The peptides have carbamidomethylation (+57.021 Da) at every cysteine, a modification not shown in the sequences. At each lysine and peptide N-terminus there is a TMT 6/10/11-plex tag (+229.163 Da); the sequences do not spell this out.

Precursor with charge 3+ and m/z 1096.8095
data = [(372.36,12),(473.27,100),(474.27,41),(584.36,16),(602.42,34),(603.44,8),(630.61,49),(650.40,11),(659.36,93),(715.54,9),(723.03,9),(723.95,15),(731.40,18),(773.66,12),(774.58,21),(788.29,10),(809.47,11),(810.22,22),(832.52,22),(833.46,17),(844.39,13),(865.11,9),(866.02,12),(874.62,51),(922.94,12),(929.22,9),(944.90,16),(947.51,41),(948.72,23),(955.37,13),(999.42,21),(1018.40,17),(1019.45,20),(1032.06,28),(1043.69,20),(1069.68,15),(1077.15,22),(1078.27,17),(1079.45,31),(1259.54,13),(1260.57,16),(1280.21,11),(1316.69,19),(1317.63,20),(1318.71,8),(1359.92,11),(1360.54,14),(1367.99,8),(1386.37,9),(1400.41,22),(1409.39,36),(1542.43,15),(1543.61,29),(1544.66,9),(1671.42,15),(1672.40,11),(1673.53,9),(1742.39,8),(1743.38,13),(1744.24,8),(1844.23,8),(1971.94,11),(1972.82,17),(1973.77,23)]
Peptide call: AAPSSEGDS[+79.9663]CDGVEATEGPGSADTEEPK (35%); else AAPS[+79.9663]SEGDSCDGVEATEGPGSADTEEPK (35%); else AAPSS[+79.9663]EGDSCDGVEATEGPGSADTEEPK (30%)
Localization is not certain.
Protein: Homeobox protein cut-like 1 (CUX1, P39880) | Organism: Homo sapiens | Observed mass: 3287.407 Da
Ions assigned (top candidate): y2 473.27, y3 602.42, y4 731.40, y5 832.52, y6 947.51, y10^2 630.61, y11 1316.69, y14^2 809.47, b2 372.36, b17 1972.82, y3-H2O 584.36, y15-H2O^2 865.11, b20-H3PO4^2 1043.69, b26-H3PO4^2 1359.92, y2 13C 474.27, y3 13C 603.44, y11 13C 1317.63, b17 13C 1973.77

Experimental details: Organism(s): Homo sapiens. Sample conditions: strain: ALL-5 primary acute lymphoblastic leukemia cells; material: cells (G1 phase, elutriated); health: acute lymphoblastic leukemia; medium: Iscove's Modified Dulbecco's Medium with supplements; extract: phosphopeptide enriched (TiO2 and Fe-NTA). Enzymatic digestion was performed using trypsin. Run on Orbitrap Fusion Lumos. Expect fragment mass errors of up to 0.5 m/z.